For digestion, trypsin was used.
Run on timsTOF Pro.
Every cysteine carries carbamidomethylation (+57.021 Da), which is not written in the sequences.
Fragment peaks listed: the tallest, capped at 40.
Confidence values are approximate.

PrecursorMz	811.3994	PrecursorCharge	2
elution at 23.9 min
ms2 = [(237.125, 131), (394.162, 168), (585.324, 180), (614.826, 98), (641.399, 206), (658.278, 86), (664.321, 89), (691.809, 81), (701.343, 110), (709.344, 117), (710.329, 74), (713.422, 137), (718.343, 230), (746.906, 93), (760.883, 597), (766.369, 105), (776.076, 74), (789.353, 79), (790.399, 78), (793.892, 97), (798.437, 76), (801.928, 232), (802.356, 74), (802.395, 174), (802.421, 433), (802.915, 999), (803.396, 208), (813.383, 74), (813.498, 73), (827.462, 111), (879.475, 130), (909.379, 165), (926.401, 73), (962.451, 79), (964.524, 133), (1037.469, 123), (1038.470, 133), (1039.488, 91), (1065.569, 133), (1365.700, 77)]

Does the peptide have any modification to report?
Modifications to report: none.

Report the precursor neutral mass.
Multiplying (m/z − 1.00728) by 2 gives a neutral mass of 1620.784 Da.

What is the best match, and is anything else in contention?
1) TYEYTHNKPISTPA - 99%

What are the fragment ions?
- y13++, 760.883
- b12++, 718.343
- y6, 585.324
- parent-H2O++, 802.395
- b3, 394.162
- b7, 909.379
- y7, 713.422
- y9, 964.524
- b8 isotope, 1038.470
- y10, 1065.569
- a2, 237.125
- b8, 1037.469
- b12-H2O++, 709.344
- y8, 827.462
- y11++, 614.826
- b5, 658.278